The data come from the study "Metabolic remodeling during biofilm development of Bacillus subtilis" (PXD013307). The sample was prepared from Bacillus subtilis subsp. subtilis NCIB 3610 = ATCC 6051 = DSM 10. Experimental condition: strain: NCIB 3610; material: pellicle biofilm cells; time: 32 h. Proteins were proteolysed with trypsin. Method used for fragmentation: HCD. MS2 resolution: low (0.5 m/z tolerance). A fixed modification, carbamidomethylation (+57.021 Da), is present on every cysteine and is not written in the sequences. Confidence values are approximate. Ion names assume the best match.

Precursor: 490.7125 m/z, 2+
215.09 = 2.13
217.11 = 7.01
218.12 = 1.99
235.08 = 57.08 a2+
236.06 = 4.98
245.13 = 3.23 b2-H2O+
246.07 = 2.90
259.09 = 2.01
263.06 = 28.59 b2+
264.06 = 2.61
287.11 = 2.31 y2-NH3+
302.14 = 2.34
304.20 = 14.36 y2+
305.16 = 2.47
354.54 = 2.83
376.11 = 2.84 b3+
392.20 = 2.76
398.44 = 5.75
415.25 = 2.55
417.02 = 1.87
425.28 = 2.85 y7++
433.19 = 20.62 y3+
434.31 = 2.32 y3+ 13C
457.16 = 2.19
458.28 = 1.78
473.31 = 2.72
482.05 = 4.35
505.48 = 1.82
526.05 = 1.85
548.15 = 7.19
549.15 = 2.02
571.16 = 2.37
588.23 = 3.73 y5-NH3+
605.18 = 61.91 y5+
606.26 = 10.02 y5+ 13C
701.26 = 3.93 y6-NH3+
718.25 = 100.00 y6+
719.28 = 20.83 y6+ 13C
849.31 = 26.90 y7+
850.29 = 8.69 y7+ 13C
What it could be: {"MMLGDEER": 0.99}
Modifications: none
Chemical formula: C38H65N11O15S2
Precursor mass error: +0.1 ppm
Share of listed intensity explained: 84%
Backbone bonds with an ion: 5 of 7
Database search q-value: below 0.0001
From protein: Putative zinc protease AlbF (albF, P71006)
Protein positions: 245-252
Species: Bacillus subtilis
Observed mass: 979.410 Da
Order not fixed by the main ion series: G4-D5, E7-R8